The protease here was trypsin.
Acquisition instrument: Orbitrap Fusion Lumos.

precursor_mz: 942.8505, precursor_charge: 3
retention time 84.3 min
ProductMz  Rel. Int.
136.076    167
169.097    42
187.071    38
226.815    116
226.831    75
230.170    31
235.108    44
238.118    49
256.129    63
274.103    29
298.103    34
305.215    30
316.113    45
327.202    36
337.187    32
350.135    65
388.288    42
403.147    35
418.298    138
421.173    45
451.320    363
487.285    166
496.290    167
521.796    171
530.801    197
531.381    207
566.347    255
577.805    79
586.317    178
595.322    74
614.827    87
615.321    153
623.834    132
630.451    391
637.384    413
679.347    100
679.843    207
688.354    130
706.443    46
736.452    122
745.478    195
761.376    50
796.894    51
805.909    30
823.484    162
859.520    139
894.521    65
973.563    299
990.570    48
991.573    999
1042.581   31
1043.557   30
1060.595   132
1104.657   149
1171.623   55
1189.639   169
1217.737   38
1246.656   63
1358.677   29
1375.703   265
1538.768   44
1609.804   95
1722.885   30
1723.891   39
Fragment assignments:
* 451.320 = y1 +K[+304.2071]
* 566.347 = y2 +D
* 637.384 = y3 +A
* 736.452 = y4 +V
* 823.484 = y5 +S
* 894.521 = y6 +A
* 991.573 = y7 +P
* 496.290 = y7++
* 1104.657 = y8 +I
* 1217.737 = y9 +I
* 418.298 = b1 +[+304.2071]-L
* 531.381 = b2 +L
* 630.451 = b3 +V
* 745.478 = b4 +D
* 859.520 = b5 +N
* 973.563 = b6 +N
* 1060.595 = b7 +S
* 1189.639 = b8 +E
* 1246.656 = b9 +G
* 1375.703 = b10 +E
* 1538.768 = b11 +Y
* 1609.804 = b12 +A
* 1722.885 = b13 +I
* 487.285 = y7-H2O++
* 1042.581 = b7-H2O
* 1171.623 = b8-H2O
* 1358.677 = b10-NH3
* 169.097 = PA internal
* 187.071 = EG internal
* 235.108 = YA internal
* 238.118 = PAS-H2O internal
* 256.129 = PAS internal
* 274.103 = SEG internal
* 298.103 = EGE-H2O internal
* 316.113 = EGE internal
* 350.135 = GEY internal
* 403.147 = SEGE internal
* 421.173 = GEYA internal
* 136.076 = imm. Y
* 305.215 = whole tag
* 1723.891 = b13 M+1
Hits:
* [+304.2071]-LLVDNNSEGEYAIIPASVADK[+304.2071] | 0.99
PTMs: a TMTpro tag on the N-terminus and a TMTpro tag on K21; Theoretical neutral mass: 2825.5308 Da; Mass error: -0.4 ppm; Bonds covered: 20 of 20; Measured neutral mass: 2825.530 Da